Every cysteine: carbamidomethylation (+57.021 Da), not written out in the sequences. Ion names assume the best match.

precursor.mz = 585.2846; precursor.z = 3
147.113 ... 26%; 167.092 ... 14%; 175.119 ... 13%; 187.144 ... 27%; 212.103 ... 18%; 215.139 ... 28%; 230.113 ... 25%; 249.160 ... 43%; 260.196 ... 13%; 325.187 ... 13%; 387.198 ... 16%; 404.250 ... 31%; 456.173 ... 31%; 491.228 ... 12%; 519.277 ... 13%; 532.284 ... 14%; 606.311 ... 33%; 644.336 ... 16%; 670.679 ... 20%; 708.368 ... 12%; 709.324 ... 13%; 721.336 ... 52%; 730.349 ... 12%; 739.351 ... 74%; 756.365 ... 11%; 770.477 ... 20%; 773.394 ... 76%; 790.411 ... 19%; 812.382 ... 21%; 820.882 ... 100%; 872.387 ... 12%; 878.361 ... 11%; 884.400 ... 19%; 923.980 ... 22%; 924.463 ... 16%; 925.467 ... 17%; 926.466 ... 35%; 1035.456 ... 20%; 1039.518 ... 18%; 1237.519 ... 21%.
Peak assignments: 820.882 [y14++] | 773.394 [b6] | 739.351 [y13++] | 721.336 [y7] | 249.160 [a2] | 606.311 [y6] | 404.250 [y4] | 147.113 [y1] | 884.400 [y8] | 212.103 [internal PN] | 387.198 [b6++] | 260.196 [y2] | 519.277 [y5] | 491.228 [y9++] | 730.349 [y13-H2O++] | 756.365 [b6-NH3]
Peptide matches:
  IYERPNPYDSN[Deamidated]GSLK | high, 99%
Molecular formula: C77H116N20O27
Precursor error: +0.1 ppm
Intensity explained: 55%
Stretches of unproven order: E3-N6, G12-S13

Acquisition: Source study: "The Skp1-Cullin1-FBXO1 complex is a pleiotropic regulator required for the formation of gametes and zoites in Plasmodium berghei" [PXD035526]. Material from Plasmodium berghei anka was analysed. The sample: strain: ANKA; extract: anti-HA co-immunoprecipitation.